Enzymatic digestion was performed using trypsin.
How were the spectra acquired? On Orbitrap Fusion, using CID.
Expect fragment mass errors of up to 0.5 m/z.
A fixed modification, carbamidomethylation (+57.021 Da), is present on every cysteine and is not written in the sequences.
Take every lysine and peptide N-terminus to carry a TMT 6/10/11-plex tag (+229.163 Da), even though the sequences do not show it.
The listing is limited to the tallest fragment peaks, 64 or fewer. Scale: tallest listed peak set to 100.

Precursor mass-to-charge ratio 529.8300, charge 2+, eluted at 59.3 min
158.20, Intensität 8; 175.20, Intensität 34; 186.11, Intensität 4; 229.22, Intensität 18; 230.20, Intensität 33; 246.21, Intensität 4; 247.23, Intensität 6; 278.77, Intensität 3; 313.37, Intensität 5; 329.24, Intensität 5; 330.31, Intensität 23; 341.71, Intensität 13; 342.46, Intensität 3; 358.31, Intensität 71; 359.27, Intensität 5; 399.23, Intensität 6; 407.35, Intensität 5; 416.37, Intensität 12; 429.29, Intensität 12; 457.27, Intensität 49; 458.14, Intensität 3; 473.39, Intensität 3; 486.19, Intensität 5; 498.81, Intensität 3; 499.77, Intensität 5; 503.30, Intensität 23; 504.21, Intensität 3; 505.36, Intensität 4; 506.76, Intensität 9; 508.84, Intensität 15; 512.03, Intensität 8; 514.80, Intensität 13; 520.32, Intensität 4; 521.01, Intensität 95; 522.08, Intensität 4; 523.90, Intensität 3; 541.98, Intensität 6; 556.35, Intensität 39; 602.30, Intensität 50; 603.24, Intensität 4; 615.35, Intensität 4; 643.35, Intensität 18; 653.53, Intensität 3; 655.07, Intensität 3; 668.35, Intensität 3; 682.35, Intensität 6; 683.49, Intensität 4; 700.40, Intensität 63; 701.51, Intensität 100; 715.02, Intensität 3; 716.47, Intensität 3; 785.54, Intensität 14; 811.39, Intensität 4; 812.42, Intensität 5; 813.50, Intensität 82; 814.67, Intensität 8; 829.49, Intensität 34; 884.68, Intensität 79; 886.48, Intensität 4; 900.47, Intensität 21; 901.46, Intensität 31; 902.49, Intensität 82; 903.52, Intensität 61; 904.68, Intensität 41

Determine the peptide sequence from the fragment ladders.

Given a precursor m/z of 529.8300 and a charge of 2+, the neutral mass equals 1057.645 Da.

With water plus a proton (19.018) as the starting point, the y ladder from the C-terminus reads:
y1 175.20: +156.18 = R
y2 246.21: +71.01 = A
y3 359.27: +113.06 = L/I
y4 416.37: +57.10 = G
y5 503.30: +86.93 = S
y6 602.30: +99.00 = V
y7 701.51: +99.21 = V
Interval from the last y ion to the full peptide (MH+): 357.14 = Q with the terminal +229.16

Here is the b series, read from the N-terminus and starting from a proton (1.007):
b1 358.31: +357.30 = Q with the terminal +229.16
b2 457.27: +98.96 = V
b3 556.35: +99.08 = V
b4 643.35: +87.00 = S
b5 700.40: +57.05 = G
b6 813.50: +113.10 = L/I
b7 884.68: +71.18 = A
Remainder from the last b ion to MH+ minus water: 155.96 = R

The match is the peptide QVVSGLAR. Its calculated mass is 1057.645 Da. Caveat: nothing in these steps tells L from I.

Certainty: 99%
Identified fragments: y1 (175.20), y2-NH3 (229.22), y2 (246.21), a1 (330.31), b1 (358.31), y3 (359.27), y4-NH3 (399.23), y4 (416.37), a2 (429.29), b2 (457.27), b2 iso1 (458.14), y5-NH3 (486.19), y5 (503.30), y5 iso1 (504.21), p-H2O(2+) (521.01), b3 (556.35), y6 (602.30), y6 iso1 (603.24), b4 (643.35), b5-H2O (682.35), b5 (700.40), y7 (701.51), a6 (785.54), b6 (813.50), b6 iso1 (814.67), b7 (884.68)